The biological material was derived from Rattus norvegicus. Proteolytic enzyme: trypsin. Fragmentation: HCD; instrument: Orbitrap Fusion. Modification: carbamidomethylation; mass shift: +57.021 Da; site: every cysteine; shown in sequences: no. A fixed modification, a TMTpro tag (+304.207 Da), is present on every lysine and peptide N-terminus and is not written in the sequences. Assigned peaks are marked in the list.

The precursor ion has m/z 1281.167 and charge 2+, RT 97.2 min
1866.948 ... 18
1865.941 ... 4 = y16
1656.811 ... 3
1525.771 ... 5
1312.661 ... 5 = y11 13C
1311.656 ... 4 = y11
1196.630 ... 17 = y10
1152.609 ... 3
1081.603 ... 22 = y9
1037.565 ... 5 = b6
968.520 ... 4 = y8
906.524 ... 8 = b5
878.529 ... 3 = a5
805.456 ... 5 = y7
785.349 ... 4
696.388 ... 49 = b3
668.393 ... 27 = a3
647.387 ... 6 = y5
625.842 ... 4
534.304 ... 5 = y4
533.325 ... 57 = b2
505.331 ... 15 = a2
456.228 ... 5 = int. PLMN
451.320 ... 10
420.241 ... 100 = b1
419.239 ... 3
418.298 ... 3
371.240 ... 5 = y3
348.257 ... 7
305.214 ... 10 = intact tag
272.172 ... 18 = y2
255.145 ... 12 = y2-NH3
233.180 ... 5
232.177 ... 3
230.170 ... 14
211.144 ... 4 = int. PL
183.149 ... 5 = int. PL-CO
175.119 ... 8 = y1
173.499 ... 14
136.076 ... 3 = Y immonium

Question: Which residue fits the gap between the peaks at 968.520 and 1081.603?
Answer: That is a gap of 113.083, so it matches leucine or isoleucine (L/I) (residue mass 113.084).

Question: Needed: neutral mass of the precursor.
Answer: Result 2560.319 Da; calc: (m/z − 1.00728) × 2.

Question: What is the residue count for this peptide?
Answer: Peptide length = 19 residues.

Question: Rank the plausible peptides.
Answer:
- DLYPLMNVDDLYGTLYVPR, probability 99%

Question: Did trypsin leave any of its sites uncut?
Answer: No missed sites.

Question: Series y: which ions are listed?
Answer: y1, y2, y3, y4, y5, y7, y8, y9, y10, y11 and y16.

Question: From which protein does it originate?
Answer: Sarcosine dehydrogenase, mitochondrial (Sardh, Q64380), residues 190 to 208.